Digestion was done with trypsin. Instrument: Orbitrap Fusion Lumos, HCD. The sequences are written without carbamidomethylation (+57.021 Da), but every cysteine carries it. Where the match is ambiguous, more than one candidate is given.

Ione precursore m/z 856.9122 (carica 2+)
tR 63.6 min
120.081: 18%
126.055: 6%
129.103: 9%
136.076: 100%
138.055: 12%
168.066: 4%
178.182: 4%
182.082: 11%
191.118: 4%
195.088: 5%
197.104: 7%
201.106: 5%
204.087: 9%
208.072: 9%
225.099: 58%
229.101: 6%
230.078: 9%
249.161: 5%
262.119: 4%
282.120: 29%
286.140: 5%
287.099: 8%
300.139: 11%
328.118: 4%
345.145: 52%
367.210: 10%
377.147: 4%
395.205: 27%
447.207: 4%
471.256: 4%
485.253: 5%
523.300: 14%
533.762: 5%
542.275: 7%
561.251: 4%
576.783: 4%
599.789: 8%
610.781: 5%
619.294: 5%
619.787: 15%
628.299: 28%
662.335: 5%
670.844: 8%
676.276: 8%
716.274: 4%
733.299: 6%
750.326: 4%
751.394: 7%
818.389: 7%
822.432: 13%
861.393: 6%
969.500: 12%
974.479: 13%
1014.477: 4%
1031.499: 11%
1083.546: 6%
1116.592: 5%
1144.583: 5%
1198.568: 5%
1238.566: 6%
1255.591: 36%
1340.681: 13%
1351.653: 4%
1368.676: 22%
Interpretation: SHGLKPMAFNDGIYY
Chance of being right: 99%
PTMs: none
Molecular formula: C79H113N19O22S
Matched intensity: 79%
Bond coverage: 12 of 14
Peptide ends: one end was not made by the enzyme
Ions assigned:
120.081  immonium F
136.076  immonium Y
182.082  y1
195.088  int(HG)
197.104  a2
201.106  int(PM-28)
225.099  b2
229.101  int(PM)
230.078  int(ND)
262.119  int(FN)
282.120  b3
286.140  int(DGI)
287.099  int(NDG)
300.139  int(PMA)
345.145  y2
367.210  a4
377.147  int(FND)
395.205  b4
447.207  int(PMAF)
485.253  b9^2
523.300  b5
533.762  b10-17^2
542.275  b10^2
561.251  int(PMAFN)
599.789  b11^2
619.294  b12-18^2
619.787  b12-17^2
628.299  b12^2
676.276  int(PMAFND)
751.394  b7
822.432  b8
969.500  b9
1083.546  b10
1198.568  b11
1238.566  b12-17
1255.591  b12
1340.681  a13
1351.653  b13-17
1368.676  b13